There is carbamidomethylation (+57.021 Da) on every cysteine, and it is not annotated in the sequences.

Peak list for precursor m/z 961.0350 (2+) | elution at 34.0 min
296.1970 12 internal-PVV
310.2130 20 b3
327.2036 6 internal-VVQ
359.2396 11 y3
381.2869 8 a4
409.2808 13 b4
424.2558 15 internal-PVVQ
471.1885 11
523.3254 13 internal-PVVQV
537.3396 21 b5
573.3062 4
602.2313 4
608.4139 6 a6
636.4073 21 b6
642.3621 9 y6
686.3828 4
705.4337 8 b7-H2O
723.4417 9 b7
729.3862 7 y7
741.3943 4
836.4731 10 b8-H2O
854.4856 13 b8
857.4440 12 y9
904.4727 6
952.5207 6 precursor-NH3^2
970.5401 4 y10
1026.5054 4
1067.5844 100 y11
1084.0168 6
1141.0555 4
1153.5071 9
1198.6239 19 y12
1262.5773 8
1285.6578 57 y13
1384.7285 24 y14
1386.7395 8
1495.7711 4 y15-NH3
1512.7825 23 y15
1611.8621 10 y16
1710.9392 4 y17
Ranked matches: {"LPVVQVSMPLGASPADIAR": "99%"}
Modified residues: none
Cleavages seen: 12 of 18
Protein match: Dioxygenase (MXAN_5878, Q1D008)
Protein positions: 157-175
Species: Myxococcus xanthus
Measured neutral mass: 1920.055 Da

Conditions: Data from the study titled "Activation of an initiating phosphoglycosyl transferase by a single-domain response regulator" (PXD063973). The sample was obtained from Myxococcus xanthus DK 1622. Sample conditions: strain: DK1622 background; material: cells. The proteins underwent trypsin digestion. Acquisition: HCD on Orbitrap Exploris 480.